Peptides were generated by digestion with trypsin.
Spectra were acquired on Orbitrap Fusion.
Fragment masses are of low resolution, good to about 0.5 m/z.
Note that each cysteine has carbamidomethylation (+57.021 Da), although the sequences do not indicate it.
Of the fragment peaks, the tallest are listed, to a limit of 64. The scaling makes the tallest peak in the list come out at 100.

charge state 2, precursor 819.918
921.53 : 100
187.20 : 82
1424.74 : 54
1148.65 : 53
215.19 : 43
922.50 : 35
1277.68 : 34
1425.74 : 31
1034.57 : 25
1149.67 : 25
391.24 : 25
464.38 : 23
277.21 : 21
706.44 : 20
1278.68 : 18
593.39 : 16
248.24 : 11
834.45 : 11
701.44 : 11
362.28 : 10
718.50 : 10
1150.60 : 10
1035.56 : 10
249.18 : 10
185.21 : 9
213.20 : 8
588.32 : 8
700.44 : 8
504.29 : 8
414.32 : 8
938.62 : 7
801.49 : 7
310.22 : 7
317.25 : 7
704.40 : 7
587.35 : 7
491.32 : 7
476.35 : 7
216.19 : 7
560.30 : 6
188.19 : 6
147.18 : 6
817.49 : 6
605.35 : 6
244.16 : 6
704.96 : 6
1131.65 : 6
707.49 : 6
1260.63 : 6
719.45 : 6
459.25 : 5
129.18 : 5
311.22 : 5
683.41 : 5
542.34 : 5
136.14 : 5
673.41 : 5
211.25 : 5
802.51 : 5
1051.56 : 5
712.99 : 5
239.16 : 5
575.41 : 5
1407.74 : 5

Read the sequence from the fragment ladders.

With m/z 819.918 and charge 2+, the precursor has a neutral mass of 1637.821 Da.

y ions read from the C-terminal end; the starting point is water plus a proton (19.018):
y1 147.18: +128.16 = K/Q
y2 248.24: +101.06 = T
y4 464.38: +216.14 = possibly D + T, or E + S (order not shown)
y5 593.39: +129.01 = E
y6 706.44: +113.05 = L/I
y7 834.45: +128.01 = K/Q
y8 921.53: +87.08 = S
y9 1034.57: +113.04 = L/I
y10 1148.65: +114.08 = N
y11 1277.68: +129.03 = E
y12 1424.74: +147.06 = F
From: last y ion; to: whole peptide (MH+); difference: 214.09 = possibly D + V, or L/I + T (order not shown)

We read the b series from the N-terminus, starting from a proton (1.007):
b2 215.19: +214.18 = possibly D + V, or L/I + T (order not shown)
b3 362.28: +147.09 = F
b4 491.32: +129.04 = E
b5 605.35: +114.03 = N
b6 718.50: +113.15 = L/I

Sequence with mass gaps: [gap 214.18]FENLS(K/Q)LE[gap 216.14]T(K/Q). L is written for L/I.

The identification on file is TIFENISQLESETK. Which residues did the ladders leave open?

TI weighs 214.132, for the gap of 214.18.
SE weighs 216.075, for the gap of 216.14.
Calculated mass 1637.815 Da; observed 1637.821 Da.

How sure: 0.99
Annotation: 129.18: y1-H2O; 147.18: y1; 187.20: a2; 215.19: b2; 248.24: y2; 362.28: b3; 464.38: y4; 491.32: b4; 587.35: b5-H2O; 588.32: b5-NH3; 593.39: y5; 605.35: b5; 700.44: b6-H2O; 701.44: b6-NH3; 706.44: y6; 707.49: y6 M+1; 712.99: y12 2+; 718.50: b6; 719.45: b6 M+1; 817.49: y7-NH3; 834.45: y7; 921.53: y8; 922.50: y8 M+1; 1034.57: y9; 1035.56: y9 M+1; 1131.65: y10-NH3; 1148.65: y10; 1149.67: y10 M+1; 1260.63: y11-NH3; 1277.68: y11; 1278.68: y11 M+1; 1407.74: y12-NH3; 1424.74: y12; 1425.74: y12 M+1